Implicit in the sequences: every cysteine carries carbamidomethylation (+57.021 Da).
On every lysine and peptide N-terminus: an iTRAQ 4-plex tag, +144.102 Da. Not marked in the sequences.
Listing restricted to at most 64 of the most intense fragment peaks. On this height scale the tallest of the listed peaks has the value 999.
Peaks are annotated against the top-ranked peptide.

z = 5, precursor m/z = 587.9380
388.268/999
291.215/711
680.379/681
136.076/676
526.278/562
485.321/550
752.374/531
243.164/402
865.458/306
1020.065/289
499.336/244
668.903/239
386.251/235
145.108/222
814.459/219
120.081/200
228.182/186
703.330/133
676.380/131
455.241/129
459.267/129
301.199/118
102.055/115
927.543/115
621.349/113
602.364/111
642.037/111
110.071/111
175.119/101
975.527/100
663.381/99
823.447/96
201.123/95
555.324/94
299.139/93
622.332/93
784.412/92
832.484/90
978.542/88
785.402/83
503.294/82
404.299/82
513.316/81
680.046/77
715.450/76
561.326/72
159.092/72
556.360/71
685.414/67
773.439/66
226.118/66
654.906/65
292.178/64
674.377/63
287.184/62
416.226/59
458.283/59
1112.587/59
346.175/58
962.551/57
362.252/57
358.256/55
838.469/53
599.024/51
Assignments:
* 291.215 = y1 +K
* 388.268 = y2 +P
* 485.321 = y3 +P
* 243.164 = y3 2+
* 556.360 = y4 +A
* 287.184 = b2 +AA
* 386.251 = b3 +V
* 499.336 = b4 +L
* 685.414 = b5 +W
* 814.459 = b6 +E
* 927.543 = b7 +L
* 668.903 = b9 2+ +HK
* 561.326 = b12 3+ +PFT
* 599.024 = b13 3+ +I
* 962.551 = b14 2+ +E
* 642.037 = b14 3+
* 1020.065 = b15 2+ +D
* 680.379 = b15 3+
* 832.484 = b12-H2O 2+
* 358.256 = a3
* 346.175 = internal PFT
* 703.330 = internal PFTIED
* 102.055 = imm(E)
* 110.071 = imm(H)
* 120.081 = imm(F)
* 159.092 = imm(W)
* 145.108 = tag ion
Assignment: AAVLWELHKPFTIEDIEVAPPK
ID confidence: 99%
Chemical formula: C131[13C]9H219N30[15N]3O35
Backbone bonds with an ion: 15 of 21
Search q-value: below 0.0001
From protein: Alcohol dehydrogenase 1 (Adh1, P00329)
Protein positions: 12-33
Taxon: Mus musculus
Observed mass: 2934.654 Da
Stretches of unproven order: A1-A2, H8-K9, P10-T12, I16-V18

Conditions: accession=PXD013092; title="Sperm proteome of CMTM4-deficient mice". Sampled organism(s): Mus musculus. Sample details: material: sperm; itraq mix: Cmtm4 knockout and wild type. Protease used: trypsin. The mass spectrometer used for acquisition was Q Exactive.